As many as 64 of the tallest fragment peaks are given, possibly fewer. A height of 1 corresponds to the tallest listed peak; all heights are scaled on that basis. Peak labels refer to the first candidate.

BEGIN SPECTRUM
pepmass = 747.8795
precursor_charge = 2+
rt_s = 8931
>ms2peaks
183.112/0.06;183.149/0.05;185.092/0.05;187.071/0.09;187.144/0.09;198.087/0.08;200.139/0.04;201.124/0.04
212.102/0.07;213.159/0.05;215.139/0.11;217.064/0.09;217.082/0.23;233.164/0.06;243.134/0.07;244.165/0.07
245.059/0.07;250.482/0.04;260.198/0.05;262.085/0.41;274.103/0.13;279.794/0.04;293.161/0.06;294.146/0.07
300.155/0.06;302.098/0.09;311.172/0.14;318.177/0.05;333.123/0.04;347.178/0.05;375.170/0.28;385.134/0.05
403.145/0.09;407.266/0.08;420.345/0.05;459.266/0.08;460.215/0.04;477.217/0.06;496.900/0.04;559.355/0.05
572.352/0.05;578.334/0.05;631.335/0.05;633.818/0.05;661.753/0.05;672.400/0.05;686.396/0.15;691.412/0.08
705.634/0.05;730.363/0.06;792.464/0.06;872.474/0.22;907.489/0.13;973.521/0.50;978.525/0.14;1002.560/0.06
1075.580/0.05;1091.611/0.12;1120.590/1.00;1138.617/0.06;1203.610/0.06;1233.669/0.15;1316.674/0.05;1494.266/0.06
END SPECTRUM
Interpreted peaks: y_9 1120.590, y_8 973.521, b_2 262.085, b_3 375.170, y_7 872.474, y_10 1233.669, y_6 686.396, b_3-CH4SO 311.172, y_4 459.266, b_2-CH4SO 198.087, b_2-NH3 245.059, y_5 572.352, a_3 347.178
Sequence: M[Oxidation]NIFTWNINGIR [very strong]
Mass error: -0.3 ppm
Bonds covered: 7 of 11
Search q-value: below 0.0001
Taxon: Chlorobaculum tepidum
Neutral mass: 1493.744 Da

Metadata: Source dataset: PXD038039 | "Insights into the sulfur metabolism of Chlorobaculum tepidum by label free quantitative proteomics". The sample derives from Chlorobaculum tepidum TLS. Recorded for this sample: material: whole cell lysate; time: 40 hours post incubation. Protein digestion was performed with trypsin. Fragmentation used: HCD.